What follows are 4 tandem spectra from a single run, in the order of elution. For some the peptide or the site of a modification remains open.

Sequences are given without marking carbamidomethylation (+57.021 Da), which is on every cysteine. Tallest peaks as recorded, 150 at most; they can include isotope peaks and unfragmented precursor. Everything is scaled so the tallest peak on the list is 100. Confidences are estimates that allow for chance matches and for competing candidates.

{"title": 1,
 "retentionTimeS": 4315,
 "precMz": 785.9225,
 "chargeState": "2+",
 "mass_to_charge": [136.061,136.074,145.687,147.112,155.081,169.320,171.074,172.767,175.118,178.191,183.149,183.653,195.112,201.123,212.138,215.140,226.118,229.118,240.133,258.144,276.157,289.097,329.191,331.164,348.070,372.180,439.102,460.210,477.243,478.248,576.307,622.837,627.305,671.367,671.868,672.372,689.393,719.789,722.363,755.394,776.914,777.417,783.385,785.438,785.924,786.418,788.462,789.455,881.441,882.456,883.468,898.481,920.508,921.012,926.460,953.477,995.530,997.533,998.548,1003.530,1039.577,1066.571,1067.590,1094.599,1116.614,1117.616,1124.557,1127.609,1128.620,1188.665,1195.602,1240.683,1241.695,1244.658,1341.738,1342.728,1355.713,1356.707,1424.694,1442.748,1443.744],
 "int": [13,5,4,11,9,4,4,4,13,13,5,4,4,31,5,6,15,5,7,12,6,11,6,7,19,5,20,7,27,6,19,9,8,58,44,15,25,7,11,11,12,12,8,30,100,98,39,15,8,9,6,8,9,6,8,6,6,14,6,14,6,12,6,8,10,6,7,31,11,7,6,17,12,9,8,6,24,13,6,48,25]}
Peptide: KSDID[-18.0106]EIVLVGGSTR
Match confidence: 80%
Next best: KSDIDE[-18.0106]IVLVGGSTR, 5%
The doubt is over which residue is modified.
Protein match: Endoplasmic reticulum chaperone BiP (HSPA5, P11021)
Marked peaks (top candidate):
* 785.924 = precursor++
* 786.418 = precursor++ iso1
* 1442.748 = y14
* 788.462 = y8
* 1127.609 = y11
* 477.243 = y5
* 689.393 = y7
* 1443.744 = y14 iso1
* 1355.713 = y13
* 576.307 = y6
* 1240.683 = y12
* 175.118 = y1
* 1356.707 = y13 iso1
* 777.417 = precursor-NH3++
* 1241.695 = y12 iso1
* 776.914 = precursor-H2O++
* 1128.620 = y11 iso1
* 755.394 = a7
* 882.456 = b8
* 783.385 = b7
* 1094.599 = b10
* 460.210 = y5-NH3
* 331.164 = b3
* 995.530 = b9
* 478.248 = y5 iso1

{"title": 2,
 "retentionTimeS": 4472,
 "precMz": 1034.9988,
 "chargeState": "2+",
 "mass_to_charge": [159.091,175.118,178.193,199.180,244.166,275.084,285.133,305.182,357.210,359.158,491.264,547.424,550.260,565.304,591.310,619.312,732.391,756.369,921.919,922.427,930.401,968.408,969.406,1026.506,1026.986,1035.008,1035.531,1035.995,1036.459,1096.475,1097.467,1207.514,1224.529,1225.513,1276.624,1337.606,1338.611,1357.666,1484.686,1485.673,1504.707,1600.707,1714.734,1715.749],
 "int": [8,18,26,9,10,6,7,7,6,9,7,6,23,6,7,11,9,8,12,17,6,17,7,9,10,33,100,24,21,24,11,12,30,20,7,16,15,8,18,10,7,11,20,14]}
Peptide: LIKDDFLQQN[-17.0265]GYTPYDR
Match confidence: 70%
Next best: another sequence or form, 30%
Marked peaks:
* 1035.008 = precursor++
* 1224.529 = y10
* 1096.475 = y9
* 550.260 = y4
* 1714.734 = y14
* 1484.686 = y12
* 175.118 = y1
* 922.427 = y15++ iso1
* 968.408 = y8
* 1337.606 = y11
* 1338.611 = y11 iso1
* 1715.749 = y14 iso1
* 921.919 = y15++
* 1207.514 = y10-NH3
* 619.312 = b11-H2O++
* 199.180 = a2
* 359.158 = int. KDD
* 732.391 = b6
* 969.406 = y8 iso1
* 357.210 = int. IKD

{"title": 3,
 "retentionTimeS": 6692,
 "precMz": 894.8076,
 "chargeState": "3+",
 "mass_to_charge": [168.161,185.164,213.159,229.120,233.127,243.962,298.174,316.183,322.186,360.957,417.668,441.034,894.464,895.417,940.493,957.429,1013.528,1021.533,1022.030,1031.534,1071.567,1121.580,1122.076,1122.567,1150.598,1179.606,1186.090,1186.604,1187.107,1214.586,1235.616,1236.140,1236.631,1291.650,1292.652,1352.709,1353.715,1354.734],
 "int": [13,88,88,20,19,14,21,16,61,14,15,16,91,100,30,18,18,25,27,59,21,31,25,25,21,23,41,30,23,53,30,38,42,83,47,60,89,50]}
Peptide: VIVETVYTHVLHPYPTQITQSEK
Match confidence: 90%
Next best: none close
Mods: none | Formula: C123H192N30O37 | Mass error: -2.0 ppm | Explained intensity: 39% | Protein match: Dolichyl-diphosphooligosaccharide--protein glycosyltransferase subunit 1 (RPN1, P04843)
Marked peaks:
* 213.159 = b2
* 185.164 = a2
* 1291.650 = y11
* 1031.534 = y9
* 1292.652 = y11 iso1
* 1186.090 = y20++
* 1121.580 = y19++
* 1235.616 = y21++
* 1022.030 = y17++ iso1
* 1021.533 = y17++
* 1122.076 = y19++ iso1
* 229.120 = int. VE
* 1013.528 = y9-H2O

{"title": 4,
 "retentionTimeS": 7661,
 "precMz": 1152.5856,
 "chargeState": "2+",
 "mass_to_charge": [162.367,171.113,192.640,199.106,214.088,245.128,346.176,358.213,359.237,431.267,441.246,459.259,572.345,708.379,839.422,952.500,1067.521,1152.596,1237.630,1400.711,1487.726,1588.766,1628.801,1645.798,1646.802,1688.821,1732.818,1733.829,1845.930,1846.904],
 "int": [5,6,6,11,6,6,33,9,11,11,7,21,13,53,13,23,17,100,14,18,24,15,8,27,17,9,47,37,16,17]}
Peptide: TPFLLSGTSYK[+42.0106]DLMPHDLAR
Match confidence: 90%
Next best: none close
Mods: acetylation on K11 | Formula: C104H162N26O31S | Mass error: -2.3 ppm | Explained intensity: 76% | Protein match: Trifunctional enzyme subunit beta, mitochondrial (HADHB, P55084)
Marked peaks:
* 708.379 = y6
* 1732.818 = y15
* 1733.829 = y15 iso1
* 346.176 = b3
* 1645.798 = y14
* 1487.726 = y12
* 952.500 = y8
* 459.259 = b4
* 1400.711 = y11
* 1067.521 = b10
* 1646.802 = y14 iso1
* 1845.930 = y16
* 1588.766 = y13
* 1237.630 = b11
* 572.345 = b5
* 839.422 = y7
* 431.267 = a4
* 199.106 = b2
* 359.237 = y3
* 358.213 = int. PFL
* 1628.801 = y14-NH3
* 441.246 = b4-H2O
* 245.128 = int. PF
* 171.113 = a2

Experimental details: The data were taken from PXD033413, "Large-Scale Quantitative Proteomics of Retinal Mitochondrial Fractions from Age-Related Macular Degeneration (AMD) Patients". The sample was prepared from Homo sapiens. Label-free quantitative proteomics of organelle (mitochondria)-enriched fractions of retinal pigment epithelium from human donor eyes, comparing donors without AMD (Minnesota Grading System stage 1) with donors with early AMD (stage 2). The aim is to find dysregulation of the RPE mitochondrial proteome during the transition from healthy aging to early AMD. Experimental condition: material: retinal pigment epithelium, organelle-enriched fraction; clinical group: early AMD (Minnesota Grading System stage 2). Enzymatic digestion was performed using trypsin. The data come from Orbitrap Fusion Lumos.